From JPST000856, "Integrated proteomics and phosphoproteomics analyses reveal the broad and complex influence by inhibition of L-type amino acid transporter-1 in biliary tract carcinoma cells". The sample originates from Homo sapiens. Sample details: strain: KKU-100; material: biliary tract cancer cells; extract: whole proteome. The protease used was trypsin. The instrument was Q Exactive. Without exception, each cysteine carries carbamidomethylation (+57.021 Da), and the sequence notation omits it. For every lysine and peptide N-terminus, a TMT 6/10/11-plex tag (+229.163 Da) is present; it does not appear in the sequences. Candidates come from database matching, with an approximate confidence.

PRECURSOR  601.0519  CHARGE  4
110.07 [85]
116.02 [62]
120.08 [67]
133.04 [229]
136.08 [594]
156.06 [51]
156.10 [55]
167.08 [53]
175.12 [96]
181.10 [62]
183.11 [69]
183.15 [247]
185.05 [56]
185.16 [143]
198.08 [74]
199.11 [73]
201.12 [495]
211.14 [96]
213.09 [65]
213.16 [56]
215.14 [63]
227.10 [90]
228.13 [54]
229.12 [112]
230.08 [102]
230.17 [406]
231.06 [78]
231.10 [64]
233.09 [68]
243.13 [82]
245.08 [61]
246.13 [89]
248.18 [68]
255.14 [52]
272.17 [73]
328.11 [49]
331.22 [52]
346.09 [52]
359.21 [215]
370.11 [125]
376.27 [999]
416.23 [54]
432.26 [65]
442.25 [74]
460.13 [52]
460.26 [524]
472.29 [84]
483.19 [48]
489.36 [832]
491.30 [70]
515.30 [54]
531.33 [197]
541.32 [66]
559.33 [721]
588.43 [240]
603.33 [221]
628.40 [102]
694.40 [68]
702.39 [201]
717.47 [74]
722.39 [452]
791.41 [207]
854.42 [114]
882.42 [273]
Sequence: ETVYCLNDDDETEVLK
Chance of being right: 0.99
Error: +0.5 ppm
Source protein: X-ray repair cross-complementing protein 5 (XRCC5, P13010)
Organism: Homo sapiens
Observed mass: 2400.178 Da
Fragment annotation: 133.04 imm C(cam), 136.08 imm Y, 183.11 internal TV-H2O, 185.16 internal VL-CO, 201.12 internal TV, 213.09 internal ET-H2O, 213.16 internal VL, 228.13 internal LN, 229.12 internal EV, 230.08 internal ND, 230.17 whole tag, 231.06 internal DD, 231.10 internal ET, 245.08 internal DE, 331.22 a1, 346.09 internal DDD, 359.21 b1, 376.27 y1, 432.26 a2, 442.25 b2-H2O, 460.13 internal NDDD, 460.26 b2, 489.36 y2, 531.33 a3, 541.32 b3-H2O, 559.33 b3, 588.43 y3, 694.40 a4, 717.47 y4, 722.39 b4, 854.42 a5, 882.42 b5